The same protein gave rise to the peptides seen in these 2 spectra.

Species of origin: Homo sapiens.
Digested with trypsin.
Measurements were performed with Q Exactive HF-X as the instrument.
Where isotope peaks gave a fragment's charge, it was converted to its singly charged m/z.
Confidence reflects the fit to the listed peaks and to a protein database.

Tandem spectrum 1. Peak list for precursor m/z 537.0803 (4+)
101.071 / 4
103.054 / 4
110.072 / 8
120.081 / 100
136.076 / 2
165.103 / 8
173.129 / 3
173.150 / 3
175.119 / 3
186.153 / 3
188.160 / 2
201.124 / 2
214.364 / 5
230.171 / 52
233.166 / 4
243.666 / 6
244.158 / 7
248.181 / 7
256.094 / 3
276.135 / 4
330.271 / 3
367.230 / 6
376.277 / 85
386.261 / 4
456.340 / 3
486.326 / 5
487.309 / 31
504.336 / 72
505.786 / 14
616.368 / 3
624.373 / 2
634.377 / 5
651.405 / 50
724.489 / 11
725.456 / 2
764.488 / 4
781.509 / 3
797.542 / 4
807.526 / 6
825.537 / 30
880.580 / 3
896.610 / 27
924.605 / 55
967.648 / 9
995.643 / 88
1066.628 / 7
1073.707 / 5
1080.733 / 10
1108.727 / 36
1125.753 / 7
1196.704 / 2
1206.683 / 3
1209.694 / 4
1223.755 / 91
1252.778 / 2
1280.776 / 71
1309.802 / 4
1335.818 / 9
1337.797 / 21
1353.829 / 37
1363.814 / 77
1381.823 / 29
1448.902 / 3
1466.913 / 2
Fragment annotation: y1 (376.277), y2 (504.336), y3 (651.405), y4 (764.488), b1 (367.230), b2 (724.489), b3 (825.537), b4 (924.605), b5 (995.643), b6 (1108.727), b7 (1223.755), b8 (1280.776), b9 (1381.823), y2-H2O (486.326), y2-NH3 (487.309), y2-NH3++ (244.158), y3-NH3 (634.377), b3-H2O (807.526), b9-H2O (1363.814), a3 (797.542), a4 (896.610), a5 (967.648), a6 (1080.733), a8 (1252.778), a9 (1353.829), int. TV-CO (173.129), int. TV (201.124), int. FQ (276.135), imm. Q (101.071), imm. H (110.072), imm. F (120.081), whole tag (230.171)
Best candidate: (tmt)-HK(tmt)TVALDGTLFQK(tmt)
How sure: high
Runners-up: none in contention

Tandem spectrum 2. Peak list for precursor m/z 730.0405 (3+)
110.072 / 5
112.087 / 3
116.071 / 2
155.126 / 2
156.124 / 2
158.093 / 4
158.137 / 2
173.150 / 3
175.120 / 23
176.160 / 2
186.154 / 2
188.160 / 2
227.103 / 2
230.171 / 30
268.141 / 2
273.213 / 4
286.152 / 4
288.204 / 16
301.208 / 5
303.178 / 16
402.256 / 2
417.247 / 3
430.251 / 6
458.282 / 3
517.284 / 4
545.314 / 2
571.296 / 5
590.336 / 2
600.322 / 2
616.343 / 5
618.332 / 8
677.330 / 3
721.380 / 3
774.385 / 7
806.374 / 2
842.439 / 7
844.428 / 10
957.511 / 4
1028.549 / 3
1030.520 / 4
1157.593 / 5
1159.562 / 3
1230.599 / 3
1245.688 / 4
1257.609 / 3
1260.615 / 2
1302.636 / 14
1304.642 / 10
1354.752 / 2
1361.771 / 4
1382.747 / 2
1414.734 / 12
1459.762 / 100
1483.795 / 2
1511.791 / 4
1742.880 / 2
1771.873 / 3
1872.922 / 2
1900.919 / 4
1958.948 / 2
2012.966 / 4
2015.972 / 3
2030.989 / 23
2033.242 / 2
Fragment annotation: y1 (175.120), y2 (288.204), y3 (417.247), y5 (677.330), y6 (806.374), y9 (1414.734), y12 (1742.880), b3 (545.314), b5 (774.385), b7 (1245.688), b8 (1382.747), b9 (1511.791), b11 (1771.873), b12 (1900.919), y1-NH3 (158.093), a8 (1354.752), a9 (1483.795), a12 (1872.922), imm. H (110.072), imm. R-NH3 (112.087), whole tag (230.171)
Best candidate: (tmt)-SEVNDK(tmt)NHEMEEIR
How sure: high
Runners-up: none in contention

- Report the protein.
  Structural maintenance of chromosomes protein 1A (SMC1A, Q14683).

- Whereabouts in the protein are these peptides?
  HKTVALDGTLFQK (636-648), SEVNDKNHEMEEIR (882-895).

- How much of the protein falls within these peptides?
  27 of its 1233 residues (2%).